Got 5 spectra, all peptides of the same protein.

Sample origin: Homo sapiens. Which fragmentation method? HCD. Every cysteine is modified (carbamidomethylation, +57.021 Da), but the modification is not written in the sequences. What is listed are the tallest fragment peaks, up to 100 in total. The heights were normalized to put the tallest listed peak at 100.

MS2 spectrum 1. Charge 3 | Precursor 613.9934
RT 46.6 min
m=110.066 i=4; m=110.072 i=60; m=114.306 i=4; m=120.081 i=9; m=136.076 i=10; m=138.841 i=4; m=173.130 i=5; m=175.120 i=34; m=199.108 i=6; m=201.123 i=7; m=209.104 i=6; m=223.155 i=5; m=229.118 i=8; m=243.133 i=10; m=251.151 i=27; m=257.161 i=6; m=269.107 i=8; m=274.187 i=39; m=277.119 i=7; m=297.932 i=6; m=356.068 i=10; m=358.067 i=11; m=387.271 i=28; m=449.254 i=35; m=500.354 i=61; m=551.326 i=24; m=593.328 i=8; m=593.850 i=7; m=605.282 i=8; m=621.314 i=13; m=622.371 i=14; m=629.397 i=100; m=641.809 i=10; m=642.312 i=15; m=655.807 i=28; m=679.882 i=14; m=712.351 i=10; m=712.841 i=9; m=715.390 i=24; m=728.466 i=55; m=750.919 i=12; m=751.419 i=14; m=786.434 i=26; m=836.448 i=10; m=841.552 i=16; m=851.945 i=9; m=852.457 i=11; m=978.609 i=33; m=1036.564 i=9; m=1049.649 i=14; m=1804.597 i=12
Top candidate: HMAAADGHAHIVELLVR (confidence 0.99)
Assignments:
  175.120 y1
  274.187 y2
  387.271 y3
  500.354 y4
  629.397 y5
  728.466 y6
  841.552 y7
  978.609 y8
  1049.649 y9
  593.850 y10²⁺
  622.371 y11²⁺
  679.882 y12²⁺
  715.390 y13²⁺
  750.919 y14²⁺
  786.434 y15²⁺
  851.945 y16²⁺
  269.107 b2
  257.161 y2-NH3
  201.123 int(VE-CO)
  209.104 int(HA)
  223.155 int(HI-CO)
  229.118 int(VE)
  243.133 int(EL)
  251.151 int(HI)
  110.072 imm H
  751.419 y14²⁺+i

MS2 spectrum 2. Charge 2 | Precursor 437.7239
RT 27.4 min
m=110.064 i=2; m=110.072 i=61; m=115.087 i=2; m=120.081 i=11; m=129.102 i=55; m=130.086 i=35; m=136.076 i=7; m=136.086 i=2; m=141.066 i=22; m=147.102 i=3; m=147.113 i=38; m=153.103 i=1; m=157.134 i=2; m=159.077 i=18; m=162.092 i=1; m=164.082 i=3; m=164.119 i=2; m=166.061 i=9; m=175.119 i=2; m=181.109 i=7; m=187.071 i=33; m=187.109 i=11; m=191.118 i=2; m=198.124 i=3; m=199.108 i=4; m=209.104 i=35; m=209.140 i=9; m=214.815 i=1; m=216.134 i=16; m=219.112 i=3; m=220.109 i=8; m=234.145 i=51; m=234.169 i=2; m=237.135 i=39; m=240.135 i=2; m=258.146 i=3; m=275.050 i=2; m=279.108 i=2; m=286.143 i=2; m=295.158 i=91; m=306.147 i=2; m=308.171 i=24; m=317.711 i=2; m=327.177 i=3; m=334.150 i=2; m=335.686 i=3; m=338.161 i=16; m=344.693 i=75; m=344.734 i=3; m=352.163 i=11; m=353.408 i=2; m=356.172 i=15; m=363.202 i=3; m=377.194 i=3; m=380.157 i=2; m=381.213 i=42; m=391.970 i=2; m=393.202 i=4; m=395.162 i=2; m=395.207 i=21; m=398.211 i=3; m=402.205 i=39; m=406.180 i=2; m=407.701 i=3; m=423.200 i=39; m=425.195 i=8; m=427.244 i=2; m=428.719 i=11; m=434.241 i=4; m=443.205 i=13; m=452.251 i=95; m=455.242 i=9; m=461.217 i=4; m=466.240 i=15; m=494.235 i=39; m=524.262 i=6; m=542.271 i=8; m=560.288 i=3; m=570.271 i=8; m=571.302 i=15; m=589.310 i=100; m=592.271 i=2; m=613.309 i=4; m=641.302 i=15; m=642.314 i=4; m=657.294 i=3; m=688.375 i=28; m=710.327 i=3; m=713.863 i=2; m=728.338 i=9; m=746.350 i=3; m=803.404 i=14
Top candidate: ADVHAFSK (confidence 0.99)
Assignments:
  147.113 y1
  234.145 y2
  381.213 y3
  452.251 y4
  589.310 y5
  295.158 y5²⁺
  688.375 y6
  344.693 y6²⁺
  803.404 y7
  402.205 y7²⁺
  187.071 b2
  286.143 b3
  423.200 b4
  494.235 b5
  641.302 b6
  728.338 b7
  129.102 y1-H2O
  130.086 y1-NH3
  216.134 y2-H2O
  363.202 y3-H2O
  434.241 y4-H2O
  571.302 y5-H2O
  335.686 y6-H2O²⁺
  393.202 y7-H2O²⁺
  710.327 b7-H2O
  159.077 a2
  258.146 a3
  466.240 a5
  613.309 a6
  428.719 parent-H2O²⁺
  181.109 int(HA-CO)
  191.118 int(AF-CO)
  209.104 int(HA)
  209.140 int(VH-CO)
  219.112 int(AF)
  237.135 int(VH)
  306.147 int(AFS)
  308.171 int(VHA)
  352.163 int(DVH)
  356.172 int(HAF)
  443.205 int(HAFS)
  455.242 int(VHAF)
  110.072 imm H
  120.081 imm F

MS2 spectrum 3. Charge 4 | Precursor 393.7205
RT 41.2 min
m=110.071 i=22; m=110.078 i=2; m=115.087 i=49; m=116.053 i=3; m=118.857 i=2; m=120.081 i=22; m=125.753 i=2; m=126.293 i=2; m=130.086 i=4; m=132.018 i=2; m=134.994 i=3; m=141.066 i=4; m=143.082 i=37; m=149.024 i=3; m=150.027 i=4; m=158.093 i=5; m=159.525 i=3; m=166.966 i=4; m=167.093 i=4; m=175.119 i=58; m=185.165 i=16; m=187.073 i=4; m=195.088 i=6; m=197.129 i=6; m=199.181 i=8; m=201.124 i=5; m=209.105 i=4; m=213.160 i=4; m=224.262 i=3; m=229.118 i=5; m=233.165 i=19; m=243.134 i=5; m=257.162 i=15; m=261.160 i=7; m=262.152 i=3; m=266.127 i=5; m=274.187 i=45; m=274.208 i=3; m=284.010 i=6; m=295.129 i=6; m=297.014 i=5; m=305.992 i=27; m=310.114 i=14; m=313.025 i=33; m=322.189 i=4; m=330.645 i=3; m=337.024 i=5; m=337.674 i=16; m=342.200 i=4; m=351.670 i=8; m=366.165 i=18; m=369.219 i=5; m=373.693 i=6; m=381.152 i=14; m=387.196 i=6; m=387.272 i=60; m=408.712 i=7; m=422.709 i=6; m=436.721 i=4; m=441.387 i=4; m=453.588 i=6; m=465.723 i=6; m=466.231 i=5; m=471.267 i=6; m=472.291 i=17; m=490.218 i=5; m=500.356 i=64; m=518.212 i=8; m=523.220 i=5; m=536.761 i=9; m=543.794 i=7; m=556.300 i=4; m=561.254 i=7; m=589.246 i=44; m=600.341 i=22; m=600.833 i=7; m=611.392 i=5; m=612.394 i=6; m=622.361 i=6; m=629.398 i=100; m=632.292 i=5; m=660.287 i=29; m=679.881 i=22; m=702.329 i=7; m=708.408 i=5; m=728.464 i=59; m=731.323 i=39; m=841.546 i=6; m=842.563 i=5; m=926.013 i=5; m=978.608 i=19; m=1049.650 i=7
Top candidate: AAADGHAHIVELLVR (confidence 0.99)
Assignments:
  175.119 y1
  274.187 y2
  387.272 y3
  500.356 y4
  629.398 y5
  728.464 y6
  841.546 y7
  978.608 y8
  1049.650 y9
  622.361 y11²⁺
  679.881 y12²⁺
  453.588 y12³⁺
  143.082 b2
  523.220 b6
  731.323 b8
  366.165 b8²⁺
  422.709 b9²⁺
  536.761 b11²⁺
  158.093 y1-NH3
  257.162 y2-NH3
  611.392 y5-H2O
  115.087 a2
  167.093 int(GH-CO)
  185.165 int(IV-CO)
  187.073 int(AD)
  195.088 int(GH)
  201.124 int(VE-CO)
  209.105 int(HA)
  213.160 int(IV)
  229.118 int(VE)
  243.134 int(EL)
  266.127 int(GHA)
  310.114 int(DGH)
  322.189 int(AHI)
  342.200 int(IVE)
  381.152 int(ADGH)
  110.071 imm H

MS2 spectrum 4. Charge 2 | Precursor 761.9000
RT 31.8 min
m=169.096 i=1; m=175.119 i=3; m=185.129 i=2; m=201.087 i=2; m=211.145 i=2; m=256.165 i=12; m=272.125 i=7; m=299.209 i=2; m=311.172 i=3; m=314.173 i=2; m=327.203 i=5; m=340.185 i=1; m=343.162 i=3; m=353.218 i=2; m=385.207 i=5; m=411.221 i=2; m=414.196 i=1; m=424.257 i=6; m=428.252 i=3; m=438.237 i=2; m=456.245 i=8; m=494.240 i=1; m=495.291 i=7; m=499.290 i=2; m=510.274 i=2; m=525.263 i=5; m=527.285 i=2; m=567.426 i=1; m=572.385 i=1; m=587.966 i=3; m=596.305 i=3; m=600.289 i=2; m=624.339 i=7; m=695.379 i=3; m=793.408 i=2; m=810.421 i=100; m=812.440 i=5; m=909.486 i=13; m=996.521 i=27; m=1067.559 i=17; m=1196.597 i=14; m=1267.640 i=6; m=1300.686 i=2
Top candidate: AALAEASVPLSNSHR (confidence 0.99)
Assignments:
  175.119 y1
  600.289 y5
  909.486 y8
  996.521 y9
  1067.559 y10
  1196.597 y11
  1267.640 y12
  256.165 b3
  327.203 b4
  456.245 b5
  527.285 b6
  438.237 b5-H2O
  596.305 b7-H2O
  695.379 b8-H2O
  299.209 a4
  428.252 a5
  499.290 a6
  185.129 int(AL)
  201.087 int(AE)
  211.145 int(PL)
  272.125 int(AEA)
  314.173 int(LAE)
  385.207 int(ALAE)

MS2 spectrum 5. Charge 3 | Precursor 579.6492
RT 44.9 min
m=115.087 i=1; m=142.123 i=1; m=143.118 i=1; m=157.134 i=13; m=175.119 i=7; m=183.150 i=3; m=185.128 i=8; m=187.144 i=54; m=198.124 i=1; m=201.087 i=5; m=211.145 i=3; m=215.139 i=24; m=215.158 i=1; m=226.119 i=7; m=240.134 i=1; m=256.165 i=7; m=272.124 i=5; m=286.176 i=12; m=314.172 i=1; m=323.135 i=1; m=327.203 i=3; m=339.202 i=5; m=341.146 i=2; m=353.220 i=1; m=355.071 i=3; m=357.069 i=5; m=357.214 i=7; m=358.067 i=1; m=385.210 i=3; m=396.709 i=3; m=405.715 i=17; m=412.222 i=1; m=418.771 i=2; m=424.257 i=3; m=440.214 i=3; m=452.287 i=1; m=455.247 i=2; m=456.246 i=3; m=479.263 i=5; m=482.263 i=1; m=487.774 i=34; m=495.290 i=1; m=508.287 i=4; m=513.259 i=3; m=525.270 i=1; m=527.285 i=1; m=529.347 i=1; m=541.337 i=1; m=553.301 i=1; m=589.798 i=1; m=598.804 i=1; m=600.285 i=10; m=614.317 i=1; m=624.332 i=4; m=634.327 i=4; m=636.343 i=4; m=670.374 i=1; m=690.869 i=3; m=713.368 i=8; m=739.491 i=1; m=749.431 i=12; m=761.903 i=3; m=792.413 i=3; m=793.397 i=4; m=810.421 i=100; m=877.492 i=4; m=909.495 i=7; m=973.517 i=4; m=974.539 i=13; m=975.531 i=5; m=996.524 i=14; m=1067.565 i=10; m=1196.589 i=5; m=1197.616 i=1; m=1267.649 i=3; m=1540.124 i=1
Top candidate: TLAALAEASVPLSNSHR (confidence 0.99)
Assignments:
  175.119 y1
  513.259 y4
  600.285 y5
  713.368 y6
  810.421 y7
  405.715 y7²⁺
  909.495 y8
  455.247 y8²⁺
  996.524 y9
  1067.565 y10
  1196.589 y11
  598.804 y11²⁺
  1267.649 y12
  634.327 y12²⁺
  690.869 y13²⁺
  761.903 y15²⁺
  215.139 b2
  286.176 b3
  357.214 b4
  541.337 b6
  670.374 b7
  792.413 y7-H2O
  793.397 y7-NH3
  396.709 y7-H2O²⁺
  525.270 y10-H2O²⁺
  589.798 y11-H2O²⁺
  339.202 b4-H2O
  452.287 b5-H2O
  187.144 a2
  157.134 int(LA-CO)
  183.150 int(PL-CO)
  185.128 int(LA)
  201.087 int(AE)
  211.145 int(PL)
  256.165 int(LAA)
  272.124 int(AEA)
  314.172 int(LAE)
  327.203 int(AALA)
  385.210 int(ALAE)
  412.222 int(PLSN)

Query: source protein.
GA-binding protein subunit beta-2 (GABPB2, Q8TAK5).

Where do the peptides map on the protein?
HMAAADGHAHIVELLVR (76-92), AAADGHAHIVELLVR (78-92), ADVHAFSK (128-135), TLAALAEASVPLSNSHR (227-243), AALAEASVPLSNSHR (229-243).

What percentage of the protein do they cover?
42 of its 448 residues (9%).